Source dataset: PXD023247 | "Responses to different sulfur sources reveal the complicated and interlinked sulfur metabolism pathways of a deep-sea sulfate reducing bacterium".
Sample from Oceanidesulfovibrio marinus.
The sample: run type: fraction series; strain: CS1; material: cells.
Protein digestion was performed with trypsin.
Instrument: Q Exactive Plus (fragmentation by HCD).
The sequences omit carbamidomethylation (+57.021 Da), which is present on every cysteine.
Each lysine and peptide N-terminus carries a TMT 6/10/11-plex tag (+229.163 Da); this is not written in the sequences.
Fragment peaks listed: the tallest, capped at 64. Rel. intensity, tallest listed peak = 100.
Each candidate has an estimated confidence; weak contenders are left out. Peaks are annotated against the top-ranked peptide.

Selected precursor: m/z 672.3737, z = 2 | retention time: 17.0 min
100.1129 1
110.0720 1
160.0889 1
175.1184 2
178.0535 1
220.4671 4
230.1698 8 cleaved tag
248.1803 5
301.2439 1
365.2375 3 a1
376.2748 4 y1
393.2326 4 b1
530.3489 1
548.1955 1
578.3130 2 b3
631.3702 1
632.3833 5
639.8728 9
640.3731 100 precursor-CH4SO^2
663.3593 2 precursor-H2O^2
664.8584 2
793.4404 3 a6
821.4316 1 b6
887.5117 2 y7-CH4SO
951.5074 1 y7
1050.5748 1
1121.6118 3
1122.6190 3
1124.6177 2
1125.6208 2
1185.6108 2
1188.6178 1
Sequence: YGQGSVM[Oxidation]K
Reliability: probable
Modifications: oxidation on M7 | Elemental formula: C53[13C]8H100N12[15N]2O17S | Monoisotopic mass: 1342.7321 Da | Explained intensity: 72% | Bonds covered: 4 of 7 | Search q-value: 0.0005 | Organism: Oceanidesulfovibrio marinus